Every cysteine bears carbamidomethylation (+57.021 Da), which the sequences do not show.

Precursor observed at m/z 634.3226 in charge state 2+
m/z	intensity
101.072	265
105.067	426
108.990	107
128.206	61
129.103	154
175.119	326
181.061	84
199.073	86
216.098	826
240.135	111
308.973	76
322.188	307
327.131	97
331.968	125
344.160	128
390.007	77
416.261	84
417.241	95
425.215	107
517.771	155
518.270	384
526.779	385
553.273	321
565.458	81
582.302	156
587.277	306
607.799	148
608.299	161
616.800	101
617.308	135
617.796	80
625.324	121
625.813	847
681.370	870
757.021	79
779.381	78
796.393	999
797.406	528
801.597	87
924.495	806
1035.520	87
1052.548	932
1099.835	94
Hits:
  SQQKDKQSYR: 99%
Chemical formula: C52H86N18O19 | Explained intensity: 71% | Neutral mass: 1266.631 Da | Stretches of unproven order: S1-Q2, S8-Y9
Fragment assignments: y6 at 796.393, y8 at 1052.548, y5 at 681.370, prec-NH3(2+) at 625.813, b2 at 216.098, y7 at 924.495, y8(2+) at 526.779, y8-NH3(2+) at 518.270, y1 at 175.119, y4 at 553.273, b5 at 587.277, immonium Q at 101.072, y9-NH3(2+) at 582.302, y8-H2O(2+) at 517.771, b3 at 344.160, prec-H2O(2+) at 625.324, y3 at 425.215, b3-NH3 at 327.131, y8-NH3 at 1035.520, b2-NH3 at 199.073

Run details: Species of origin: Homo sapiens. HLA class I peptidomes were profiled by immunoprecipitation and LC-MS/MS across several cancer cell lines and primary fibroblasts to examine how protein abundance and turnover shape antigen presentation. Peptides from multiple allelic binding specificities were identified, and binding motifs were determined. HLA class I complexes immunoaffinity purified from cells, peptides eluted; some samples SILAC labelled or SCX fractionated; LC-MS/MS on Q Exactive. Sample details: strain: HCC1937; material: cells; extract: HLA class I bound peptides (immunoprecipitation); method: Q Exactive. Note that fragmentation was by HCD.